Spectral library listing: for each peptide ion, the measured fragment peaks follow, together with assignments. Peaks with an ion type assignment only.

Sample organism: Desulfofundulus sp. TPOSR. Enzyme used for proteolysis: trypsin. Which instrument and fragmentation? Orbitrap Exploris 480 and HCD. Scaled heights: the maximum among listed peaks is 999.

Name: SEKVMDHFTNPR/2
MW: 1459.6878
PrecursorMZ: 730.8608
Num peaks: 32
104.053 45 imm. M
110.073 62 imm. H
129.115 54 imm. R
158.094 53 y1-NH3
175.120 313 y1
189.088 77 a2
217.083 44 b2
255.145 48 y2-NH3
272.174 152 y2
345.180 104 b3
386.217 107 y3
426.237 129 b4-H2O
444.247 440 b4
487.265 165 y4
509.237 97 y8++
558.765 188 y9++
575.288 137 b5
614.312 50 y10-NH3++
622.818 500 y10++
634.331 266 y5
687.350 65 y11++
690.307 187 b6
721.856 202 precursor-H2O++
722.353 251 precursor-NH3++
771.393 753 y6
827.378 103 b7
886.421 425 y7
974.455 88 b8
1017.462 999 y8
1116.535 497 y9
1189.527 93 b10
1286.596 69 b11
Estimated probability: 0.90

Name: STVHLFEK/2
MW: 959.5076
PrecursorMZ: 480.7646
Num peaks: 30
102.055 259 imm. E
110.072 394 imm. H
120.081 268 imm. F
129.103 713 y1-H2O
130.087 416 y1-NH3
147.113 585 y1
161.093 338 a2
171.078 163 b2-H2O
189.087 433 b2
258.144 232 y2-H2O
270.147 188 b3-H2O
276.157 136 y2
337.189 516 y5++
338.184 138 int. TVH
350.221 186 int. VHL
386.721 275 y6++
397.222 112 a4
398.221 121 int. HLF
423.225 485 y3
425.216 414 b4
437.248 192 y7++
471.763 99 precursor-H2O++
527.262 173 int. HLFE
536.309 485 y4
538.302 311 b5
655.357 91 y5-H2O
673.369 999 y5
685.367 210 b6
772.440 546 y6
814.409 170 b7
Estimated probability: 0.99